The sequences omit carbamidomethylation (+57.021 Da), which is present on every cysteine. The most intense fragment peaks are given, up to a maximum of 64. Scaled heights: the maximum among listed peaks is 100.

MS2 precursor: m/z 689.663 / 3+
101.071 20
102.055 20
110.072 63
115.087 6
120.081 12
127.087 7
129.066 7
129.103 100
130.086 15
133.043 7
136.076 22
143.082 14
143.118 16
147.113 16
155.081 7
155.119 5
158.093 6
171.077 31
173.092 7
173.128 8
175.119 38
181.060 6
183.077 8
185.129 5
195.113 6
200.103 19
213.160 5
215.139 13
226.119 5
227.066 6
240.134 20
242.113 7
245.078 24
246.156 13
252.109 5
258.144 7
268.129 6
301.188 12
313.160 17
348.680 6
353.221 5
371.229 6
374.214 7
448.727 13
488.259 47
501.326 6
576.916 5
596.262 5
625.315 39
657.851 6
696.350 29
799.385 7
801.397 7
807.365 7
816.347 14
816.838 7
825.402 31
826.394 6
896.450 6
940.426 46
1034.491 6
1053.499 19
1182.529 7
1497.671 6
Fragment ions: 101.071 imm Q; 102.055 imm E; 110.072 imm H; 158.093 y1-NH3; 175.119 y1; 185.129 internal LA; 200.103 internal AQ; 227.066 internal ED-H2O; 240.134 b2-H2O; 245.078 internal ED; 246.156 y2; 252.109 internal HN; 258.144 b2; 313.160 y5 2+; 348.680 y6 2+; 353.221 b3-H2O; 371.229 b3; 374.214 y3; 488.259 y4; 625.315 y5; 696.350 y6; 825.402 y7; 940.426 y8; 1053.499 y9; 1182.529 y10; 1497.671 y13
Top hit: KELAQAEDELDEAHNQAR, almost certain, 99%
Elemental formula: C84H135N27O34
Monoisotopic mass: 2065.9665 Da
Share of listed intensity explained: 53%
Taxon: Homo sapiens
Order taken from the database: K1-E2, A4-Q5, A6-D8

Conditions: Organism: Homo sapiens. Sample conditions: material: fibroblast cells; treatment: interleukin 1-beta; extract: nuclear protein fraction; method: data-dependent LC-MS/MS, Q Exactive, label-free. Digestion: trypsin. MS/MS fragmentation: HCD.